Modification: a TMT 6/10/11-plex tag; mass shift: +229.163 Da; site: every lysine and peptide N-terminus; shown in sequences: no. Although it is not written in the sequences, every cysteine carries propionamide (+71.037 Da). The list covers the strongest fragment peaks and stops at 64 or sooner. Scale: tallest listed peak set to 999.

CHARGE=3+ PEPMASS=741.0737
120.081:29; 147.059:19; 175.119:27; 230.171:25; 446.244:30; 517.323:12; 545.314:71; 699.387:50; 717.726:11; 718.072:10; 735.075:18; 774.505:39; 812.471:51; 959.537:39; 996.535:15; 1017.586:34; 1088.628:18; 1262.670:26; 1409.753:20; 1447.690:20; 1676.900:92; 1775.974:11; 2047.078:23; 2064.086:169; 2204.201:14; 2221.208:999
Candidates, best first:
1. SEVPGIFCAGADLKER, probability 99%
Modifications: only the fixed ones | Formula: C92[13C]8H163N23[15N]2O29S | Precursor mass error: +0.6 ppm | Bond coverage: 9 of 15 | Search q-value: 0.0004 | Protein: Methylglutaconyl-CoA hydratase, mitochondrial (Auh, Q9JLZ3) | Organism: Mus musculus
Explained peaks: y1 at 175.119, y4 at 774.505, y7 at 1017.586, y8 at 1088.628, y9 at 1262.670, y10 at 1409.753, y13 at 1676.900, y14 at 1775.974, b2 at 446.244, b3 at 545.314, b5 at 699.387, b6 at 812.471, b7 at 959.537, b12 at 1447.690, b15 at 2047.078, a3 at 517.323, p-H2O 3+ at 735.075, p at 2221.208, imm(F) at 120.081, intact tag at 230.171

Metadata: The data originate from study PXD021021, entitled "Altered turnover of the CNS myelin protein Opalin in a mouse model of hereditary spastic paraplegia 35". Source species: Mus musculus. Sample conditions: material: brain myelin; mixed conditions: wild type and FA2H knockout at 6, 13 and 17 months. The digest was prepared with trypsin. What were the spectra measured on? LTQ Orbitrap Velos. Charge deconvolution was applied to those fragments whose charge was readable.